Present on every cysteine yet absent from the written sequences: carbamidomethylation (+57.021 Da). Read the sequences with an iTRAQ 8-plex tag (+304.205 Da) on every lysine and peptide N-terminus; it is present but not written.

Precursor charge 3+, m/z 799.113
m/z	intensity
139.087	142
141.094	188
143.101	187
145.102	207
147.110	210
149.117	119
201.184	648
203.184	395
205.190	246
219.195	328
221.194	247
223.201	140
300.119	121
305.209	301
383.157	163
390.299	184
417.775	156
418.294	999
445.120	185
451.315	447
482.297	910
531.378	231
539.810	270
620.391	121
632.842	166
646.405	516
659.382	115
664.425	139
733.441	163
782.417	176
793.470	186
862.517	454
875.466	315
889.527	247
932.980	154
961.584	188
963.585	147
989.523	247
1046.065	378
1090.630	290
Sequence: ILDSVGIEADDERLNK (99%)
Calculated monoisotopic mass: 2394.3216 Da; Intensity explained: 51%; Precursor neutral mass: 2394.317 Da
Assignments: 305.209 (tag ion); 390.299 (a1); 417.775 (y4²⁺); 418.294 (b1); 451.315 (y1); 482.297 (y5²⁺); 531.378 (b2); 539.810 (y6²⁺); 632.842 (y8²⁺); 646.405 (b3); 733.441 (b4); 782.417 (y11²⁺); 875.466 (y13²⁺); 889.527 (b6); 932.980 (y14²⁺); 963.585 (y5); 989.523 (y15²⁺)

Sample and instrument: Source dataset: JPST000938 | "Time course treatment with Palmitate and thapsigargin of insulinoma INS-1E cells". The biological material was derived from Rattus rattus. Sample conditions: material: INS-1E insulinoma cells; strain: INS-1E. The protein sample was treated with trypsin for digestion. Instrument used: LTQ Orbitrap Velos. Fragmentation used: HCD.